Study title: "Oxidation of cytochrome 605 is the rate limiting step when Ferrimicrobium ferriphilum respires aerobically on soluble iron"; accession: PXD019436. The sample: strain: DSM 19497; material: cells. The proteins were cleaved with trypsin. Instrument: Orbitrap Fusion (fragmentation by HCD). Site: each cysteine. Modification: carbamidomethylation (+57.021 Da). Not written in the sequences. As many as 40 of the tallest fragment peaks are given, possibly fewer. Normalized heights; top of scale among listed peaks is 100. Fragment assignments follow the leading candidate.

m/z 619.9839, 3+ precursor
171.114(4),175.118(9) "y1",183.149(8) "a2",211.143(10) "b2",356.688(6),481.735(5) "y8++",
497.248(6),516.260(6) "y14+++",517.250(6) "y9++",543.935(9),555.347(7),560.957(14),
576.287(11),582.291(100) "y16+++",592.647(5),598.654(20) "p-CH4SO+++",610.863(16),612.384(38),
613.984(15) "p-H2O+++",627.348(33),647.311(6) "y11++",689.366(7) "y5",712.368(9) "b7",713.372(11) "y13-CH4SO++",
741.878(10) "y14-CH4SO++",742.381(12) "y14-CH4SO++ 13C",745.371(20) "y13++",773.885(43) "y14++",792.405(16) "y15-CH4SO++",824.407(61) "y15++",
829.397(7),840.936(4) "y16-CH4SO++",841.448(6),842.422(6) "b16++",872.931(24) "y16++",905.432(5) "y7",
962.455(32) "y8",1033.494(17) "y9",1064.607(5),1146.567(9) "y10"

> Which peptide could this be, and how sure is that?
LPTGPVM(ox)IAGSEEQKER
Estimated probability: 0.99